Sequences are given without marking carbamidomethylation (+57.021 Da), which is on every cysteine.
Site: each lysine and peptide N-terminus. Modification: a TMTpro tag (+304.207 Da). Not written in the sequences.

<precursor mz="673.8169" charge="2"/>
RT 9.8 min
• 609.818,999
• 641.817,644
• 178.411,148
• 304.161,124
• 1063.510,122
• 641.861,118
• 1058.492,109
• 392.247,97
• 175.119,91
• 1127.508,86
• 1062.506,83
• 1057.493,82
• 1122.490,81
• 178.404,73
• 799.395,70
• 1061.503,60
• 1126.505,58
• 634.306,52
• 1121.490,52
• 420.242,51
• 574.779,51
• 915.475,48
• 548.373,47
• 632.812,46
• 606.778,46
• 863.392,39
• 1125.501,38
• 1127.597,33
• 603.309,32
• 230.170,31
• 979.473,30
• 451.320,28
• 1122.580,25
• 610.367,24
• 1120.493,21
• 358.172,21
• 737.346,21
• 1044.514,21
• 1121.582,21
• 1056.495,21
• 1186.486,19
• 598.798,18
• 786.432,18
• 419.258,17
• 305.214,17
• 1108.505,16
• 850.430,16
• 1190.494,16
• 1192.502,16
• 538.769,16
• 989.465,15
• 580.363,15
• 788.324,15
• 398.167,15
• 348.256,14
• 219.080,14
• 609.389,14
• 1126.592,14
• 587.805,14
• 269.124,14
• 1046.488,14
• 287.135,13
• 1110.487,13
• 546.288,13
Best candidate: DM[Oxidation]SM[Oxidation]LEER
Confidence: good, 90%
Also possible: none close
Mods: oxidation on M2 and oxidation on M4 | Formula: C47[13C]7H92N12[15N]2O21S2 | Error: +1.0 ppm | Cleavages seen: 4 of 7 | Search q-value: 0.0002 | Protein: Cytoskeleton-associated protein 5 (CKAP5, Q14008) | Species: Homo sapiens | Measured neutral mass: 1345.619 Da
Labelled peaks: {"641.817": "precursor-CH4SO(2+)", "304.161": "y(2)", "392.247": "a(1)", "175.119": "y(1)", "420.242": "b(1)", "863.392": "y(7)-CH4SO", "979.473": "b(6)-CH4SO", "737.346": "b(4)-CH4SO", "305.214": "intact tag", "850.430": "b(5)-CH4SO", "287.135": "y(2)-NH3", "546.288": "y(4)"}

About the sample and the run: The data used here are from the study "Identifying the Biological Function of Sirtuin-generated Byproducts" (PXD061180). The origin of the sample is Homo sapiens. The proteins were cleaved with trypsin. Fragment spectra were generated by HCD and measured on Orbitrap Fusion Lumos.